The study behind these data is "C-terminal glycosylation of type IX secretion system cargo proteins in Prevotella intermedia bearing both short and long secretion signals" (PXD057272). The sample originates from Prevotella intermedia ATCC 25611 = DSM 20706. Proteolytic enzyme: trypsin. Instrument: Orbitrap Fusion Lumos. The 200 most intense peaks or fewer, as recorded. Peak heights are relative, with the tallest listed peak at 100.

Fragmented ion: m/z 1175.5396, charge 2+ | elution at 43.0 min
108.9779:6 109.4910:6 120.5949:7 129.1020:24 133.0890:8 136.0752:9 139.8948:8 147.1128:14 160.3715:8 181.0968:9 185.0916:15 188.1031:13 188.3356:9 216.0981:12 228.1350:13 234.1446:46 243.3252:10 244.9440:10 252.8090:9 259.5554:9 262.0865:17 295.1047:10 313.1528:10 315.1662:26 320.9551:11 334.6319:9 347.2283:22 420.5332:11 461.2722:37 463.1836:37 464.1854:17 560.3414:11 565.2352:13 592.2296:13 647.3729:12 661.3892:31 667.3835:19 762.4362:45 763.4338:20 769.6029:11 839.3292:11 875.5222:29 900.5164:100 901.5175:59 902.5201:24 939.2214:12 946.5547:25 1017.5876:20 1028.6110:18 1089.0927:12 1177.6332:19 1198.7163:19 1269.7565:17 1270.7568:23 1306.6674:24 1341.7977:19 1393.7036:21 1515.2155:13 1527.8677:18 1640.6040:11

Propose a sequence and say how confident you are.
VTNM[Oxidation]NSM[Oxidation]FSEC[Carbamidomethyl]AALTSLNLSK
Conf.: almost certain

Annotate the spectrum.
129.10 [y1-18], 147.11 [y1], 234.14 [y2], 315.17 [b3], 347.23 [y3], 461.27 [y4], 661.39 [y6], 762.44 [y7], 763.43 [y7 iso1], 875.52 [y8], 946.55 [y9], 1017.59 [y10], 1177.63 [y11], 1306.67 [y12], 1393.70 [y13]

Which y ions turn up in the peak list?
y1, y2, y3, y4, y6, y7, y8, y9, y10, y11, y12 and y13.